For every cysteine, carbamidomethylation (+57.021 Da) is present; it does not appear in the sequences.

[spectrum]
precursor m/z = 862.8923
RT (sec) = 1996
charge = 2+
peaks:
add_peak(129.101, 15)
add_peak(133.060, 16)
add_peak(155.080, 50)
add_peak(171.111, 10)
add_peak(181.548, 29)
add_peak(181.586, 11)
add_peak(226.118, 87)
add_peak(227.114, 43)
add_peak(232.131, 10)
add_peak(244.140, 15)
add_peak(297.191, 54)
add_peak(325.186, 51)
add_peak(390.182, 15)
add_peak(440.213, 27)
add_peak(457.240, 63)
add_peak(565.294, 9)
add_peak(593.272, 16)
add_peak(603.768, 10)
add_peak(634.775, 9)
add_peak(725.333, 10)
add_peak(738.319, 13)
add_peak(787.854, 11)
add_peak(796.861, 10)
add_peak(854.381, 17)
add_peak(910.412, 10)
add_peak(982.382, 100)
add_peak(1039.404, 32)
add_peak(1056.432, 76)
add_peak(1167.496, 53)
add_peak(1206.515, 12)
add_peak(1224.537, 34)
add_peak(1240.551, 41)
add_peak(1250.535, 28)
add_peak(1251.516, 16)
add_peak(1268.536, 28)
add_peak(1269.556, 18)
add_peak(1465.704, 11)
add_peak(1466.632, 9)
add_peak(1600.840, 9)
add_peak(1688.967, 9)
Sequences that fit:
1. SRYWCNDGKTPGAVN - 0.99
Mods: only the fixed ones; Elemental formula: C73H109N23O24S; Calculated mass: 1723.7737 Da; Precursor mass error: -2.1 ppm; Intensity explained: 70%; Bond coverage: 8 of 14; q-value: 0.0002; Protein's organism: Homo sapiens; Precursor neutral mass: 1723.770 Da
Fragment annotation: y1 at 133.060; y2 at 232.131; y5 at 457.240; b2 at 244.140; b4 at 593.272; b7 at 982.382; b8 at 1039.404; b9 at 1167.496; b10 at 1268.536; b10^2 at 634.775; b14^2 at 796.861; y5-NH3 at 440.213; b2-NH3 at 227.114; b3-NH3 at 390.182; b10-H2O at 1250.535; b10-NH3 at 1251.516; b13-H2O^2 at 738.319; b14-H2O^2 at 787.854; a10 at 1240.551; p-NH3^2 at 854.381; internal PG at 155.080; internal AV at 171.111; internal PGA at 226.118; internal PGAV at 325.186

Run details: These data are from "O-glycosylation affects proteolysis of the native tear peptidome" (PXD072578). Organism of origin: Homo sapiens. Sample conditions: material: tear fluid; extract: endogenous peptides (10 kDa filtrate). The samples were not digested with a protease. These are HCD spectra acquired on Orbitrap Eclipse.